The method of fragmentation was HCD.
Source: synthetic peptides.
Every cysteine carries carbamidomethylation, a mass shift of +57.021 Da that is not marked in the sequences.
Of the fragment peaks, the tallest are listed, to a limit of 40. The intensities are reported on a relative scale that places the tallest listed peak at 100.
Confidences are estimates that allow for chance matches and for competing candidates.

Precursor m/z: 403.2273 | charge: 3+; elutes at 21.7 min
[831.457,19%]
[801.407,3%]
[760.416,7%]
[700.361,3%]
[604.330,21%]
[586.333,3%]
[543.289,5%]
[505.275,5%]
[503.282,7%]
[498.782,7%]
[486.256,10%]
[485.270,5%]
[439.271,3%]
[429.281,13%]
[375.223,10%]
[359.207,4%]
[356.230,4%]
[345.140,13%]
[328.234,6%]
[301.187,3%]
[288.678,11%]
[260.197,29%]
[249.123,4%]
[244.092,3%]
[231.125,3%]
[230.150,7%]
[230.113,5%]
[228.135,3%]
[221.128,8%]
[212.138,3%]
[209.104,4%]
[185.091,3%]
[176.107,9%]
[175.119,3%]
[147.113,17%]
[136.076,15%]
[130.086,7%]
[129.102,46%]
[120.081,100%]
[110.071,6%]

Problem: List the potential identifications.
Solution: FTKAGVTQDLK (0.99)

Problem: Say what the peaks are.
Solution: 120.081 = immonium F; 129.102 = y1-H2O; 260.197 = y2; 604.330 = y5; 831.457 = y8; 147.113 = y1; 345.140 = internal TQD; 486.256 = y4-NH3; 375.223 = y3; 221.128 = a2; 230.150 = internal TK; 130.086 = y1-NH3; 503.282 = y4; 760.416 = y7; 505.275 = b5; 230.113 = internal TQ; 485.270 = y4-H2O; 359.207 = b3-H2O; 249.123 = b2; 356.230 = internal KAGV; 586.333 = b6-H2O; 228.135 = internal AGV; 244.092 = internal QD; 212.138 = internal TK-H2O; 301.187 = internal TKA

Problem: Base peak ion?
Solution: m/z 120.081 corresponds to immonium F, i.e. the immonium ion of phenylalanine.

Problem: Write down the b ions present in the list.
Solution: b2 and b5.

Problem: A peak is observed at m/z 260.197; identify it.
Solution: The ion y2 accounts for m/z 260.197: the last 2 residues (LK), charge 1+.